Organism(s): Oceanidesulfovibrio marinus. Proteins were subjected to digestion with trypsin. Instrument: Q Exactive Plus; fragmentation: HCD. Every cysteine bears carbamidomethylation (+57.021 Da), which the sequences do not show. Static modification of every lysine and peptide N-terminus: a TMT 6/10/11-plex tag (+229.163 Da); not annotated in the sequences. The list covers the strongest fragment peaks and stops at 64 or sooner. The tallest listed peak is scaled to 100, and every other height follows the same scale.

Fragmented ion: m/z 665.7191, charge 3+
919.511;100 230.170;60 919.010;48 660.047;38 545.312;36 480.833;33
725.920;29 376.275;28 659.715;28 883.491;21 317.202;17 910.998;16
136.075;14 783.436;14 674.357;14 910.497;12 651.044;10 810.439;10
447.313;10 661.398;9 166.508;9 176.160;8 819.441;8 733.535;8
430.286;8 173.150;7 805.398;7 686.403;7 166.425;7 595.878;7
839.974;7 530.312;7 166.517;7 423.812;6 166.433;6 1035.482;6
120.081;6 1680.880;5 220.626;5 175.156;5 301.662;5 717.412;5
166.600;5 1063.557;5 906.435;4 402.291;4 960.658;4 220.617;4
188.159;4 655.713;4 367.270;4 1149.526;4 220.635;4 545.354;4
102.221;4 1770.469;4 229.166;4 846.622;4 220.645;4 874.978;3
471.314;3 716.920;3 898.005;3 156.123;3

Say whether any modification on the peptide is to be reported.
Negative.

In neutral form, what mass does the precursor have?
1994.135 Da, calculated as (m/z − 1.00728) × 3.

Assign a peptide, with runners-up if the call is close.
SIDEMTENLKK
Match confidence: very strong, 99%

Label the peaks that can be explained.
  230.170 cleaved tag
  317.202 b1+
  367.270 y2++
  376.275 y1+
  402.291 a2+
  423.812 y3++
  430.286 b2+
  480.833 y4++
  545.312 b3+
  545.354 y5++
  595.878 y6++
  659.715 precursor-H2O+++
  660.047 precursor-NH3+++
  661.398 y7++
  674.357 b4+
  716.920 y8-H2O++
  717.412 y8-NH3++
  725.920 y8++
  733.535 y2+
  783.436 y9++
  805.398 b5+
  810.439 b10++
  839.974 y10++
  846.622 y3+
  906.435 b6+
  960.658 y4+
  1035.482 b7+
  1149.526 b8+
Probably co-isolated: VAASQYVDLNEEAK, 3+, precursor 665.70. Ions: y2+ 447.313, b3+ 471.314, b5+ 686.403, y5+ 819.441, b8+ 1063.557